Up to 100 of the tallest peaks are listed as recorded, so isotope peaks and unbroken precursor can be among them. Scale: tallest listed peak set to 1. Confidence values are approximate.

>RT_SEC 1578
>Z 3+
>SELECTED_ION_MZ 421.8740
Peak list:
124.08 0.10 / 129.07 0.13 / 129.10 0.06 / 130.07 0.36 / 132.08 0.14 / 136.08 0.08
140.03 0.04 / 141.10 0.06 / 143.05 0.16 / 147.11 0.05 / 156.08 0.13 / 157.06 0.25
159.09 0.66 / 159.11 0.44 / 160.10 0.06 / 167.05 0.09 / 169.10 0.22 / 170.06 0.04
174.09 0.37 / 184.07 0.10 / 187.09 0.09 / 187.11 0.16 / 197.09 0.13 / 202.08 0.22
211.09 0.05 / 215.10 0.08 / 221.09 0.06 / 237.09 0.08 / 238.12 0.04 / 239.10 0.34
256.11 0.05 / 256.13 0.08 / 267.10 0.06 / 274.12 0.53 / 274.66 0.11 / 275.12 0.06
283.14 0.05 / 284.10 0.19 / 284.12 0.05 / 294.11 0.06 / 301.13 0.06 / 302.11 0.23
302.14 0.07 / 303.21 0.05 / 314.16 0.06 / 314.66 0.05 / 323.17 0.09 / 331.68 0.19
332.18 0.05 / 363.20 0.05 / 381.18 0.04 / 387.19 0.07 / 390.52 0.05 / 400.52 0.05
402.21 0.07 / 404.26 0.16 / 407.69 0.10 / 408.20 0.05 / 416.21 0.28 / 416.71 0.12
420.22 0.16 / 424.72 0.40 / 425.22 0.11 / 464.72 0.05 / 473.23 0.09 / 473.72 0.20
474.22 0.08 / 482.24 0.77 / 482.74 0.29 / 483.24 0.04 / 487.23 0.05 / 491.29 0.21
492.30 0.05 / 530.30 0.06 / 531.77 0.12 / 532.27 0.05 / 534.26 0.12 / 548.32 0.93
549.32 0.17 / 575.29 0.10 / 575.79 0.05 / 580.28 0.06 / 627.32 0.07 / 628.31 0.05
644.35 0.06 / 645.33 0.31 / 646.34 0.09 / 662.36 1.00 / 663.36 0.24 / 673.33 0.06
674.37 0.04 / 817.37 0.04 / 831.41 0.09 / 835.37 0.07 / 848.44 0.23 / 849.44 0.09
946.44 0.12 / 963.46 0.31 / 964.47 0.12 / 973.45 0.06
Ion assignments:
- y1-H2O, 129.10
- y1, 147.11
- Imm-W, 159.09
- int. SV-CO, 159.11
- Imm-W isotope, 160.10
- int. SV-H2O, 169.10
- a2, 174.09
- b2-H2O, 184.07
- int. SV, 187.11
- b2, 202.08
- int. VD, 215.10
- int. DW-CO, 274.12
- y5++, 274.66
- int. DW-CO isotope, 275.12
- b3-H2O, 283.14
- b3-NH3, 284.12
- int. WN, 301.13
- int. DW, 302.11
- int. SVD, 302.14
- y2, 303.21
- y6-NH3++, 323.17
- y6++, 331.68
- y6++ isotope, 332.18
- int. GSTR, 402.21
- y3, 404.26
- y7-NH3++, 416.21
- y7-NH3++ isotope, 416.71
- y7++, 424.72
- y7++ isotope, 425.22
- y8-H2O++, 473.23
- y8-NH3++, 473.72
- y8-NH3++ isotope, 474.22
- y8++, 482.24
- y8++ isotope, 482.74
- y8++ 2nd isotope, 483.24
- y4, 491.29
- y4 isotope, 492.30
- y5-H2O, 530.30
- y9++, 531.77
- y9++ isotope, 532.27
- y5, 548.32
- y5 isotope, 549.32
- y10++, 575.29
- y10++ isotope, 575.79
- y6-H2O, 644.35
- y6-NH3, 645.33
- y6-NH3 isotope, 646.34
- y6, 662.36
- y6 isotope, 663.36
- y7-NH3, 831.41
- y7, 848.44
- y7 isotope, 849.44
- y8-NH3, 946.44
- y8, 963.46
- y8 isotope, 964.47
Assignment: NSVDWNGSTRK
Confidence: 0.99
Mods: none
Calculated monoisotopic mass: 1262.6004 Da
Backbone bonds with an ion: 10 of 10
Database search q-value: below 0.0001
Neutral mass: 1262.600 Da
Order not fixed by the main ion series: none

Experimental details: Digestion: trypsin. The fragmentation method was HCD, and the measurements were made on Orbitrap Exploris 480.